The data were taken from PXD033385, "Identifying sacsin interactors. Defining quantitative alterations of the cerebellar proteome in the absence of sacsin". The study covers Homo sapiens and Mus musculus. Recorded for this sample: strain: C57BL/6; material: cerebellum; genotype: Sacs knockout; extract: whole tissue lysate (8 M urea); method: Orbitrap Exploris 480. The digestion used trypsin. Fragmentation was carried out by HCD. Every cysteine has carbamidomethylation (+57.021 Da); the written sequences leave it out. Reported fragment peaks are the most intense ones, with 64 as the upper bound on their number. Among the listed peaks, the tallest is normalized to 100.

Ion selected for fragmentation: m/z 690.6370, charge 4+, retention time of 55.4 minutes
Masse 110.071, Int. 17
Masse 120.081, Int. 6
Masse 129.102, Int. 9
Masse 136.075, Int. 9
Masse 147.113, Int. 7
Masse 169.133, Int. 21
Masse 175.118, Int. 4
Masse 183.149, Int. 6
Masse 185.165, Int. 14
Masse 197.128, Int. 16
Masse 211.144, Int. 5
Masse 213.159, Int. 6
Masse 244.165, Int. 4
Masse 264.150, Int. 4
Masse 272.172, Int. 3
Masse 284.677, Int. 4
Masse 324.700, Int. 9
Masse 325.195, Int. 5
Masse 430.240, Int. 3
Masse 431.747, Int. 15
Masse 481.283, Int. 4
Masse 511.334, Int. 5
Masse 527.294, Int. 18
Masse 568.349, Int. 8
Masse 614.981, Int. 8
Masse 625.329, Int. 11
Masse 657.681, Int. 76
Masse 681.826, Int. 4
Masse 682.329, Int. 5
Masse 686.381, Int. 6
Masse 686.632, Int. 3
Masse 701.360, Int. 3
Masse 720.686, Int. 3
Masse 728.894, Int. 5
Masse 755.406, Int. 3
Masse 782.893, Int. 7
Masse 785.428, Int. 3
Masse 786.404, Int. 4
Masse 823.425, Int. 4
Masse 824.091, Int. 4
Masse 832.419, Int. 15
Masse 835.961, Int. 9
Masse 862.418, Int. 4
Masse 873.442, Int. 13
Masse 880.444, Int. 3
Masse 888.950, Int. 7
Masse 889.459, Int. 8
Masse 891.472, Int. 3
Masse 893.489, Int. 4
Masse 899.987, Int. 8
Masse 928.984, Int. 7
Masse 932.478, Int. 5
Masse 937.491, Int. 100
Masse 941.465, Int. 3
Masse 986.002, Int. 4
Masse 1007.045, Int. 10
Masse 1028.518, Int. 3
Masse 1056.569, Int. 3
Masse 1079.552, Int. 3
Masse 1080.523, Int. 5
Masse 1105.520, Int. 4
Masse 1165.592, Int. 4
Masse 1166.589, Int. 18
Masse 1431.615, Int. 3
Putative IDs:
1. RAVLAHVDVQTLSSQLAVTVGPGERR, strong
Elemental formula: C118H203N39O37
Matched intensity: 18%
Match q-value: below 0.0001
Precursor neutral mass: 2758.519 Da
Residues whose order the peaks leave open: R1-A5, S13-R25
Fragment annotation:
| m/z | ion |
|---|---|
| 110.071 | immonium H |
| 431.747 | b8 2+ |
| 1007.045 | y19 2+ |
| 324.700 | b6 2+ |
| 835.961 | y16 2+ |
| 899.987 | y17 2+ |
| 686.381 | parent-NH3 4+ |
| 511.334 | b5 |
| 728.894 | y14 2+ |
| 175.118 | y1 |
| 481.283 | b9 2+ |
| 891.472 | y17-NH3 2+ |
| 785.428 | y15 2+ |
| 686.632 | parent-NH3 4+ M+1 |
| 1056.569 | y20 2+ |
Probably co-isolated: GPEPDTIIGYSGEDLPSAPR (3+, m/z 691.00): y2 272.172, y4 430.240, y5 527.294, y7 755.406, b9 880.444, y9 941.465, b14 1431.615